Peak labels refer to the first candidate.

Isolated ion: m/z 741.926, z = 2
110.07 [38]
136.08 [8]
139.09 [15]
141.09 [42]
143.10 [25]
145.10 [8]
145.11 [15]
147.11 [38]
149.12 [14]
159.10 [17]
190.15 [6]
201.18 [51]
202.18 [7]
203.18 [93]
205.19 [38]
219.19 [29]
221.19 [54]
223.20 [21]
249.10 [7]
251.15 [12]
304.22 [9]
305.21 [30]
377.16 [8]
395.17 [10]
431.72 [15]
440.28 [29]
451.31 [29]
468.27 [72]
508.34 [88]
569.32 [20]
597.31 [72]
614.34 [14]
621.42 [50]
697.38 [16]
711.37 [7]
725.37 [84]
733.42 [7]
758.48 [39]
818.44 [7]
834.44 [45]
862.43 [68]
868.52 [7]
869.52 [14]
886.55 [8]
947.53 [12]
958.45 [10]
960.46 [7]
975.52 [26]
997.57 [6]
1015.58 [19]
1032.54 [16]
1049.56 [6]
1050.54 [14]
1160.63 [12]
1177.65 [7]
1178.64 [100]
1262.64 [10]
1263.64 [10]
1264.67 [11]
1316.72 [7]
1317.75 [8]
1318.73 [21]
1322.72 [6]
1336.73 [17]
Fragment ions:
110.07: H immonium
136.08: Y immonium
251.15: int(HL)
395.17: int(EQH)
431.72: b4^2
440.28: a1
451.31: y1
468.27: b1
508.34: y2
569.32: a2
597.31: b2
621.42: y3
697.38: a3
725.37: b3
733.42: precursor-17^2
758.48: y4
834.44: a4
862.43: b4
975.52: b5
997.57: y6-18
1015.58: y6
1032.54: b6
Assignment: (+304.21)-YEQHLGK(+304.21)
Probability correct: 99%
Modifications: an iTRAQ 8-plex tag on the N-terminus and an iTRAQ 8-plex tag on K7 | Chemical formula: C53[13C]14H107N17[15N]2O18 | Monoisotopic mass: 1481.8452 Da | Matched intensity: 48% | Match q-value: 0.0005 | Observed mass: 1481.837 Da | Specificity: one end was not made by the enzyme

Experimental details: Sample from Sus scrofa domesticus. Weaned piglets were fed a control diet (1.31% lysine), a lysine-deficient diet (0.83%), or a lysine-deficient diet followed by rescue with the control level, to test whether satellite cells and the mTORC1 pathway mediate lysine-driven muscle growth. Longissimus dorsi muscle from day 28 was analysed by 8-plex iTRAQ proteomics, with the three diet groups multiplexed in each run. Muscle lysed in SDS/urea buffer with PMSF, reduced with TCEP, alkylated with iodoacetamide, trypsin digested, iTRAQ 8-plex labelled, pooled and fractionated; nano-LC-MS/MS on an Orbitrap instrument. Sample conditions: run type: fraction series; strain: Duroc x Landrace x Large White crossbred; material: longissimus dorsi skeletal muscle; multiplexed diets: control (1.31% lysine), lysine deficiency (0.83% lysine), lysine rescue, pooled reference; fraction: 10. The digestion used trypsin. For these measurements the instrument was Orbitrap Fusion and fragmentation was done by HCD.